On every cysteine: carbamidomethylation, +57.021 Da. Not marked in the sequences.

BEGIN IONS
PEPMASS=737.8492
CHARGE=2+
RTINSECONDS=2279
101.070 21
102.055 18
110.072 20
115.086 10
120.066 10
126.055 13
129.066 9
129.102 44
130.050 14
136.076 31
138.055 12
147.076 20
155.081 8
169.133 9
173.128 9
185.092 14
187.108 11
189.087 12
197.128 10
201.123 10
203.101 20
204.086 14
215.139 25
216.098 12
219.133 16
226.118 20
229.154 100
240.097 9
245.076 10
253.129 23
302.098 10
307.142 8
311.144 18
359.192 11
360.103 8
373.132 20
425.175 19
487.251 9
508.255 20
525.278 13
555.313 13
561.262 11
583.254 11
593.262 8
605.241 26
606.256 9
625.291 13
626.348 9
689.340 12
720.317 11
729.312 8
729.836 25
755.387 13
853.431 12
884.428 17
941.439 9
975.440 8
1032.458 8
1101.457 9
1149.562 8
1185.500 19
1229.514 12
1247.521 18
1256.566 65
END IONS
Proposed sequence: KTEPVAEEGEDAVT, 99%
Modifications: none
Calculated mass: 1473.6835 Da
Intensity explained: 23%
Bond coverage: 9 of 13
Source protein: Tumor protein D52 (Tpd52, Q62393)
Residues: 49-62
Species: Mus musculus
Measured neutral mass: 1473.684 Da
Residues whose order the peaks leave open: K1-E3, P4-V5, E10-D11
Fragment assignments: [(1256.566, "b12"), (373.132, "int. GEDA"), (102.055, "y1-H2O"), (884.428, "b8"), (219.133, "y2"), (555.313, "b5"), (755.387, "b7"), (720.317, "y7"), (359.192, "b3"), (201.123, "y2-H2O"), (302.098, "int. GED"), (120.066, "y1"), (941.439, "b9"), (626.348, "b6"), (593.262, "b11 2+")]

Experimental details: This sample is of Mus musculus origin. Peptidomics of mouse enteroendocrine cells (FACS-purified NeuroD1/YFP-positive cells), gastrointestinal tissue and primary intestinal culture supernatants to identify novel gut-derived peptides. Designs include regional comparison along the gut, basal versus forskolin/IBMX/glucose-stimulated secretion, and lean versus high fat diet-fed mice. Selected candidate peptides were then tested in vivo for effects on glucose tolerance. The analysis was done without digesting the sample with a protease. Instrument used: Q Exactive.